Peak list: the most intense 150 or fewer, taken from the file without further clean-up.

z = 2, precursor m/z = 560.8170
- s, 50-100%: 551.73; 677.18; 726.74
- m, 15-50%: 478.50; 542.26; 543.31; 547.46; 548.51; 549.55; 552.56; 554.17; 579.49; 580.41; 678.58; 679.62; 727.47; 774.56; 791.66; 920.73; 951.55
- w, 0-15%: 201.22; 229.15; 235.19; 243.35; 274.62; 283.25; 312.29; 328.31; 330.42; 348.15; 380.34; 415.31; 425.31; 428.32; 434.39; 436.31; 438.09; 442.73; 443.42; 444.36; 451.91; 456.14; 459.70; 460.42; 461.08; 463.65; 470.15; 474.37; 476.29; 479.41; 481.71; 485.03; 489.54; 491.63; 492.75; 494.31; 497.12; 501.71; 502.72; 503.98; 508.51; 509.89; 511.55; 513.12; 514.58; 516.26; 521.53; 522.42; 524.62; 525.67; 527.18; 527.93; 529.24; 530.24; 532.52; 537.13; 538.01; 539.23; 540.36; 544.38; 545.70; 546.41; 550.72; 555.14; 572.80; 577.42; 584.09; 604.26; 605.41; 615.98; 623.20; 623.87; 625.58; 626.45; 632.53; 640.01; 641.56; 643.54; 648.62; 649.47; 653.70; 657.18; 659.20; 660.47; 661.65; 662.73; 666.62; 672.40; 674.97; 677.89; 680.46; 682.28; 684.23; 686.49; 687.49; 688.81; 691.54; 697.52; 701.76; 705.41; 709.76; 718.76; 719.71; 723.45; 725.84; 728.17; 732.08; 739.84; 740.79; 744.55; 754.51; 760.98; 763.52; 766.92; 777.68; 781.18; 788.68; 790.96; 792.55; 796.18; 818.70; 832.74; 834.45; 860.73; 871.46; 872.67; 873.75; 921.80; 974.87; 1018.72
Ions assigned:
- 478.50: y4
- 579.49: y5
- 678.58: y6
- 791.66: y7
- 920.73: y8
- 511.55: y9^2
- 201.22: b2
- 330.42: b3
- 443.42: b4
- 542.26: b5
- 643.54: b6
- 774.56: y7-NH3
- 312.29: b3-H2O
- 425.31: b4-H2O
- 524.62: b5-H2O
- 551.73: p-H2O^2
- 479.41: y4 13C
- 792.55: y7 13C
- 921.80: y8 13C
Plausible peptides:
* VTELVTPSFK | high, 99%
Modifications: none
Monoisotopic mass: 1119.6176 Da
Precursor error: +1.7 ppm
Matched intensity: 25%
Backbone bonds with an ion: 6 of 9
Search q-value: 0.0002
Organism: Selaginella moellendorffii

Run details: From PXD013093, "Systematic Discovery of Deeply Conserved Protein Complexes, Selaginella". Sample: Selaginella moellendorffii. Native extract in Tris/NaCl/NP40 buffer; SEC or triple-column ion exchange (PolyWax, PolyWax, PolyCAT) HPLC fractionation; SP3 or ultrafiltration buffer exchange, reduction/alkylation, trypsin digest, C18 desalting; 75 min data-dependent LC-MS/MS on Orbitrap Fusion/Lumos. Recorded for this sample: run type: fraction series; material: green tissue; extract: native protein extract, size exclusion chromatography; fraction: SEC fraction 03. Digestion enzyme: trypsin. Mass spectrometer: Orbitrap Fusion Lumos. Low-resolution MS/MS; allow 0.5 m/z on fragment masses.